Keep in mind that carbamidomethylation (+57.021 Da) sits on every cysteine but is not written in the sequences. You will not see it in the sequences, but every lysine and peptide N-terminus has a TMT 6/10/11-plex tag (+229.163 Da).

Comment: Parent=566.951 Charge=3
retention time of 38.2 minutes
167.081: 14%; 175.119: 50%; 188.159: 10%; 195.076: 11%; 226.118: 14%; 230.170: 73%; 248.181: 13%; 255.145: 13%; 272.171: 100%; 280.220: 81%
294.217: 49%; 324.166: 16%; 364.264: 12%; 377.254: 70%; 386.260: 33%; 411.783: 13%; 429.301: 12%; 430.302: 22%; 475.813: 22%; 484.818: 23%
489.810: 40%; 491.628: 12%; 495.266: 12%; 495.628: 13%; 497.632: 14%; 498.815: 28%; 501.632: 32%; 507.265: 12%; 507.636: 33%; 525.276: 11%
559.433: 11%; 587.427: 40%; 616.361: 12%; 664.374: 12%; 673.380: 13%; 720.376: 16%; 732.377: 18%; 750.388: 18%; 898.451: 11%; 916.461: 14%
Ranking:
#1 KPS[+79.9663]PQPSS[+79.9663]PR (prob. 0.85)
#2 KPS[+79.9663]PQPS[+79.9663]SPR (prob. 0.15)
PTMs: phosphorylation on S3 and phosphorylation on S8 | Formula: C62[13C]8H119N17[15N]2O25P2 | Calculated monoisotopic mass: 1697.8309 Da | Bond coverage: 3 of 9 | From protein: Cyclin-K (CCNK, O75909) | Location: 322-331 | Species: Homo sapiens | Neutral mass: 1697.831 Da | Residues whose order the peaks leave open: P2-S8
Fragment annotation, assuming the first: y1 = 175.119, intact tag = 230.170, y2-17 = 255.145, y2 = 272.171, b1(2+) = 294.217, b3-98(2+) = 377.254, b5-98(2+) = 489.810, y5-98 = 525.276, a1 = 559.433, b1 = 587.427, y7-98 = 750.388

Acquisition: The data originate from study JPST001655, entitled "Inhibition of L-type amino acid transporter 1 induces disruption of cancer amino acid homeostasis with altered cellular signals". In terms of species, the sample is from Homo sapiens. Conditions of this sample: material: biliary tract cancer cells; strain: KKU-213; time: 30 min; extract: Fe(III)-IMAC phosphopeptide enrichment. Peptides were generated by digestion with trypsin. Instrument used: Q Exactive.